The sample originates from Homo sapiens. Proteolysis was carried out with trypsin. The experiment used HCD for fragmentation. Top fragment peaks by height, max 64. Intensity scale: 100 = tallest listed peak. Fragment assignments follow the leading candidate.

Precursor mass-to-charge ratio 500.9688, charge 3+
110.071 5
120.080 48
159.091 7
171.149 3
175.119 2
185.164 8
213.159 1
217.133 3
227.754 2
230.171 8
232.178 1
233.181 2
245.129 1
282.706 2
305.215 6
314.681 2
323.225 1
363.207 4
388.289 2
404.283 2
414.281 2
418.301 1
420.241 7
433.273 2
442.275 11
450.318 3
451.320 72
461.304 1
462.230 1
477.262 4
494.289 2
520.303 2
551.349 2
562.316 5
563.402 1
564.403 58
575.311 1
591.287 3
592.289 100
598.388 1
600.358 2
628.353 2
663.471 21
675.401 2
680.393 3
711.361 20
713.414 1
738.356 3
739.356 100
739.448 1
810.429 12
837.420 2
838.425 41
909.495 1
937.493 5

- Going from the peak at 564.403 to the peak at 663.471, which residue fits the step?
  The distance between the peaks is 99.068, which fits the residue mass of valine (V), 99.068.

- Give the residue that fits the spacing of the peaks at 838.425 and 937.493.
  gap=99.068; residue=valine (V); residue mass=99.068

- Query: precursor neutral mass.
  A neutral mass of 1499.885 Da follows from (m/z − 1.00728) × 3.

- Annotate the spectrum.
  b3	592.29
b4	739.36
y1	451.32
y2	564.40
immonium F	120.08
b5	838.43
y3	663.47
a4	711.36
a5	810.43
internal VL-CO	185.16
b1	420.24
intact tag	305.22
b6	937.49
b2	477.26
y2++	282.71
internal VL	213.16
a6	909.50

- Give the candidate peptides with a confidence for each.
  (tmtpro)-DGDFVVLK(tmtpro)
Estimated confidence: very strong

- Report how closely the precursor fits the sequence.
  The mass error is +0.1 ppm, as the calculated m/z is 500.9688.

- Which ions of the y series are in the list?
  y1, y2 and y3.

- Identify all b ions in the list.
  b1, b2, b3, b4, b5 and b6.